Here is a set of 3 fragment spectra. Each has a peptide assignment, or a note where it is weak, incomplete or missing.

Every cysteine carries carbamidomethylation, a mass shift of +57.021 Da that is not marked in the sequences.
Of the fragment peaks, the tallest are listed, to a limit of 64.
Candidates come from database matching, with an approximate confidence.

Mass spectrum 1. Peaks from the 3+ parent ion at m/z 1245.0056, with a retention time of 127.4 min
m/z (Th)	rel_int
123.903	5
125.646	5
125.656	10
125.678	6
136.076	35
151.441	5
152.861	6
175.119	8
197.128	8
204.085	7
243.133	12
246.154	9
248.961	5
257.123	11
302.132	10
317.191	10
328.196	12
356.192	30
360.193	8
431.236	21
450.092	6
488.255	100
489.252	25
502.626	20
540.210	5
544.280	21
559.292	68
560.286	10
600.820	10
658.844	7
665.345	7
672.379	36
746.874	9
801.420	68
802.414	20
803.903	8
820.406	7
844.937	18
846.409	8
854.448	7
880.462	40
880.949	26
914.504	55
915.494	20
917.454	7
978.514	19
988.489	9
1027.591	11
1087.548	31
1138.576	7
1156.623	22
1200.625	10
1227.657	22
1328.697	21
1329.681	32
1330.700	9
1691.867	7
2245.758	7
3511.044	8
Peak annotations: y5 (488.255) | y8 (801.420) | y6 (559.292) | y9 (914.504) | y7 (672.379) | imm Y (136.076) | int(LAGN) (356.192) | y12 (1227.657) | y11 (1156.623) | y4 (431.236) | y13 (1328.697) | y17-NH3++ (915.494) | int(LE) (243.133) | int(NAA) (257.123) | y10 (1027.591) | int(TAE) (302.132) | y3 (317.191) | y2 (246.154) | int(PVY) (360.193) | y1 (175.119) | int(PV) (197.128)
What it could be:
#1 GHPKYRIGVGAPVYM(ox)AAVLEYLTAEILELAGNAAR via the M+3 peak (prob. 0.90)
Formula: C169H269N45O48S
Theoretical neutral mass: 3728.9712 Da
Measured neutral mass: 3731.995 Da (M+3 peak)

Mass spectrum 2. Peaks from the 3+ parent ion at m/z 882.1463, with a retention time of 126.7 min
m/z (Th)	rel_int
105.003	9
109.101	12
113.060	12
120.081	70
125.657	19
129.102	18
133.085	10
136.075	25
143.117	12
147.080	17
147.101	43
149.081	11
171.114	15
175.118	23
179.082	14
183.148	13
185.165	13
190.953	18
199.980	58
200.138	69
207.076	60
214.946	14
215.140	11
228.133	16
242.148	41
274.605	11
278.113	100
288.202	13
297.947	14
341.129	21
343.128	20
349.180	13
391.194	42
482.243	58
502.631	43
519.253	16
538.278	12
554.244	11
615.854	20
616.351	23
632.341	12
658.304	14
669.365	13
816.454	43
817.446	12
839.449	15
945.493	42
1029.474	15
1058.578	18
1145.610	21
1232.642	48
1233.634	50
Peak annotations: b2 (278.113) | b1 (207.076) | y11 (1232.642) | y7 (816.454) | b3 (391.194) | y8 (945.493) | imm Y (136.075) | y1 (175.118) | y10 (1145.610) | y9 (1058.578) | b4 (519.253) | a1 (179.082) | y2 (288.202) | b5 (632.341)
What it could be:
#1 (carb)-YALQLQQIQGLISSIEAQLSELR (prob. 0.90)
Formula: C116H194N32O38
Theoretical neutral mass: 2643.4232 Da
Measured neutral mass: 2643.417 Da

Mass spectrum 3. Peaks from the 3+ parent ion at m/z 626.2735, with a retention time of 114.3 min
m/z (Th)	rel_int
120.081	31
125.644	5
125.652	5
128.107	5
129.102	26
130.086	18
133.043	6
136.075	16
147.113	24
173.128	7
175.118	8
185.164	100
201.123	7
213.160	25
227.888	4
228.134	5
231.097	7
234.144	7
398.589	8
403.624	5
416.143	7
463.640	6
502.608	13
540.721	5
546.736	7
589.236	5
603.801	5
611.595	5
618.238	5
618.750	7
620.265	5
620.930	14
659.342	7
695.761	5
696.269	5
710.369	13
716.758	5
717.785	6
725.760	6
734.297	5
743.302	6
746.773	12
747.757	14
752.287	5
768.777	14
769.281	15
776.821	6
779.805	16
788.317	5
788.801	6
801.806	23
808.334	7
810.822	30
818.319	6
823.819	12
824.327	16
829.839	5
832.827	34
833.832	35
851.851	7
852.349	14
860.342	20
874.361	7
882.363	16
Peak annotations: none made
What it could be: no confident match
Measured neutral mass: 1875.799 Da

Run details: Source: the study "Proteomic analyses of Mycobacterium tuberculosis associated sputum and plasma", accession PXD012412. Species listed for the study: Mycobacterium tuberculosis and Homo sapiens. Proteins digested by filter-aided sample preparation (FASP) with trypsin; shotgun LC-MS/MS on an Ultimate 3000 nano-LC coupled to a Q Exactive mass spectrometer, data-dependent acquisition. Digestion was done with trypsin. Instrument = Q Exactive; fragmentation = HCD.